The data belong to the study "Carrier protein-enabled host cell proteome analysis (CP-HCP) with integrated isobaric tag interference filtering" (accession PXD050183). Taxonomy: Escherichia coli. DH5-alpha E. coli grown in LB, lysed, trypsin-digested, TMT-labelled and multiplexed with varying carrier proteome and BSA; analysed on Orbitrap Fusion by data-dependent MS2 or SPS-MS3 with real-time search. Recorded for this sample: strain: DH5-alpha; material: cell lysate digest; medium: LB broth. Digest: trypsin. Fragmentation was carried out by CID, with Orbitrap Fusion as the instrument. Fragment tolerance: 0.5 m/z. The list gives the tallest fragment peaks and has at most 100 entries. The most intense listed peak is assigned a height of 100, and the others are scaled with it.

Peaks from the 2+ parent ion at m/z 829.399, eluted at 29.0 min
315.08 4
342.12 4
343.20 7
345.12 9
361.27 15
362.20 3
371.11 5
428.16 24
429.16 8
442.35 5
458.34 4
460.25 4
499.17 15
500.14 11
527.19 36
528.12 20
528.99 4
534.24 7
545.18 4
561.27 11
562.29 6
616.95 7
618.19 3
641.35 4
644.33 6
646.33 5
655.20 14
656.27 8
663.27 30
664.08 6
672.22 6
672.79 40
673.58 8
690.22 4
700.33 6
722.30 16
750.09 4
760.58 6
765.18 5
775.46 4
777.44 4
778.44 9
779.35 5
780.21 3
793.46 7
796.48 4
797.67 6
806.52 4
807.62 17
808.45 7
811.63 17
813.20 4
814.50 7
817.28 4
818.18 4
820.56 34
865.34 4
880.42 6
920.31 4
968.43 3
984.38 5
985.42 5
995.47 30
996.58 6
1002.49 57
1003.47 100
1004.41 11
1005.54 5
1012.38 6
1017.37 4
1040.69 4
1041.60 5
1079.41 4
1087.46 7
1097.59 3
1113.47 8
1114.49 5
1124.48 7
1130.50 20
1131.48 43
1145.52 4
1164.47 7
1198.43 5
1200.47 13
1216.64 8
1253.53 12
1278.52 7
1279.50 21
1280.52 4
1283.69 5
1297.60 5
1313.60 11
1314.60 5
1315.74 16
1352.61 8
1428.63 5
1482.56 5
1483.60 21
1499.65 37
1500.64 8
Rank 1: [TMT6plex]-DLSTFSDEEVMR
Match confidence: confident
Chemical formula: C67[13C]4H113N16[15N]O26S
Theoretical neutral mass: 1656.7868 Da
Explained intensity: 28%
Protein: DNA-directed RNA polymerase subunit beta (rpoB, P0A8V4)
Residues: 1160-1171
Taxon: Escherichia coli
Measured neutral mass: 1656.783 Da
Stretches of unproven order: none
Labelled peaks: 527.19 = b3-H2O | 820.56 = p-H2O++ | 995.47 = b7 | 663.27 = y5 | 1483.60 = b11 | 1200.47 = y10 | 1253.53 = b9 | 1313.60 = y11 | 778.44 = y6 | 345.12 = b1 | 1113.47 = y9 | 1352.61 = b10 | 793.46 = b5 | 1124.48 = b8 | 534.24 = y4 | 664.08 = y5 isotope | 1012.38 = y8 | 880.42 = b6 | 996.58 = b7 isotope | 646.33 = b4 | 1314.60 = y11 isotope | 1114.49 = y9 isotope | 779.35 = y6 isotope | 865.34 = y7 | 458.34 = b2 | 775.46 = b5-H2O | 545.18 = b3